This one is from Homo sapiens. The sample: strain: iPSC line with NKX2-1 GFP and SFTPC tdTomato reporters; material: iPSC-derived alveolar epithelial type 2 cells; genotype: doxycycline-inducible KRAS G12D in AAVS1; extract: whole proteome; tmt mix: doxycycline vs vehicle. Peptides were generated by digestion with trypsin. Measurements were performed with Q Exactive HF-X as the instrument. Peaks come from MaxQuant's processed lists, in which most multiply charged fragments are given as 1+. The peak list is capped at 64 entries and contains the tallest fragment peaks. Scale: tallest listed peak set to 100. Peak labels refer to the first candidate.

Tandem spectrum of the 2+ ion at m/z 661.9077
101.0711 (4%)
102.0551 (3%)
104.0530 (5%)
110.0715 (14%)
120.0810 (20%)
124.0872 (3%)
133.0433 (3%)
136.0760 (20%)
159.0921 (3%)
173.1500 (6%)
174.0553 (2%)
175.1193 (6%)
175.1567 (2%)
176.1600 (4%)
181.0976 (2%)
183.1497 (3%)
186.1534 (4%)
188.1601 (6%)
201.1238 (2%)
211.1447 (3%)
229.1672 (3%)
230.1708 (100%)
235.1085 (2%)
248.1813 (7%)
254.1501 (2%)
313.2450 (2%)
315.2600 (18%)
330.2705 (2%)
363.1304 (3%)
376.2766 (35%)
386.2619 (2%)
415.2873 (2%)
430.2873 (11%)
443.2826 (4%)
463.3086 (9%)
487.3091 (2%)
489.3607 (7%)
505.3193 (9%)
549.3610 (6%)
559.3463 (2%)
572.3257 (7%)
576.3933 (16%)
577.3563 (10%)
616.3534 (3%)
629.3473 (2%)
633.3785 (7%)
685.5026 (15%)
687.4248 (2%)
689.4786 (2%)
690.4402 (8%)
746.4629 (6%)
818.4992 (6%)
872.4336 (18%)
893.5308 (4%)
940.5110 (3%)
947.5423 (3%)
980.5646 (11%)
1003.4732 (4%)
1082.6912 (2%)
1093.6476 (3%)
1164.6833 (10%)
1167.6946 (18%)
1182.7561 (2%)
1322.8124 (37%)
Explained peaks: intact tag = 230.1708, precursor = 1322.8124, y1 = 376.2766, imm F = 120.0810, a1 = 315.2600, b2 = 430.2873, y6 = 980.5646, b3 = 577.3563, y2 = 505.3193, b4 = 690.4402, y3 = 633.3785, a3 = 549.3610, b5 = 818.4992, y4 = 746.4629, imm Q = 101.0711, y5 = 893.5308, y3-NH3 = 616.3534, imm E = 102.0551, b6 = 947.5423, y2-H2O = 487.3091, b3-H2O = 559.3463
Assignment: (+229.16)-ISFLQEK(+229.16) (confidence 0.99)
Elemental formula: C56[13C]8H105N11[15N]2O16
Precursor error: -0.2 ppm
Share of listed intensity explained: 56%
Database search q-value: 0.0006
Stretches of unproven order: none